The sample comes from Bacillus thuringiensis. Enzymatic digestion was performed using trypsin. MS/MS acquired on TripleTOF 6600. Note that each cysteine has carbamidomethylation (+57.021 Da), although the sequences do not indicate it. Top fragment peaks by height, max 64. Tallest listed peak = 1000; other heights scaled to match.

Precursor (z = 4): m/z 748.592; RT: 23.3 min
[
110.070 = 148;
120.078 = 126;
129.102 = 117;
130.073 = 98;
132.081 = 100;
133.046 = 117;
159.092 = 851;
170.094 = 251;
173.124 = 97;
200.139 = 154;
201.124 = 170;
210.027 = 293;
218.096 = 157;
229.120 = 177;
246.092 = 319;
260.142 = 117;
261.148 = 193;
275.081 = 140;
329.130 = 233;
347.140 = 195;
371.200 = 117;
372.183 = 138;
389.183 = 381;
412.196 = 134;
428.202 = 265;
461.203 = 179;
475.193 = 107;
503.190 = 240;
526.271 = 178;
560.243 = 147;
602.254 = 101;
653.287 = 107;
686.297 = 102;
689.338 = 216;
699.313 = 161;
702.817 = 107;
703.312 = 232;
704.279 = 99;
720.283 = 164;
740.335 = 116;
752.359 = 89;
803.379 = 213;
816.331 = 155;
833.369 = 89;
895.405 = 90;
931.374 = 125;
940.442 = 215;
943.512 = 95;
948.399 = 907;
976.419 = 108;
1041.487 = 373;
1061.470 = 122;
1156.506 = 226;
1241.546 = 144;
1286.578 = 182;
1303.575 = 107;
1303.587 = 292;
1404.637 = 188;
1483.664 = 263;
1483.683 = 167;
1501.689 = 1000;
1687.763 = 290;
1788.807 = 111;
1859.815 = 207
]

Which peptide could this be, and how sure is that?
#1 NMTVNCLDIAATWPTFDTHNYHQGGK, probability 0.99

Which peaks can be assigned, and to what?
y5+ = 526.271, y6+ = 689.338, y7+ = 803.379, y8+ = 940.442, y9+ = 1041.487, y10+ = 1156.506, y11+ = 1303.587, y12+ = 1404.637, y12++ = 702.817, y13+ = 1501.689, y14+ = 1687.763, y15+ = 1788.807, b2+ = 246.092, b3+ = 347.140, b5+ = 560.243, b6+ = 720.283, b7+ = 833.369, b8+ = 948.399, b9+ = 1061.470, y1-H2O+ = 129.102, y4-NH3+ = 372.183, y13-H2O+ = 1483.664, b3-H2O+ = 329.130, b4-H2O+ = 428.202, b7-NH3+ = 816.331, b8-NH3+ = 931.374, b12-H2O+ = 1286.578, a2+ = 218.096, int TV = 201.124, int LD = 229.120, int NC = 275.081, int PTFD = 461.203, int NCLD = 503.190, int PTFDTH = 699.313, imm(H) = 110.070, imm(F) = 120.078, imm(W) = 159.092

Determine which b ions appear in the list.
b2, b3, b5, b6, b7, b8 and b9.

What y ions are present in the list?
y5, y6, y7, y8, y9, y10, y11, y12, y13, y14 and y15.

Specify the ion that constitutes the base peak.
The m/z 1501.689 peak is y13+, meaning the last 13 residues (PTFDTHNYHQGGK), charge 1+.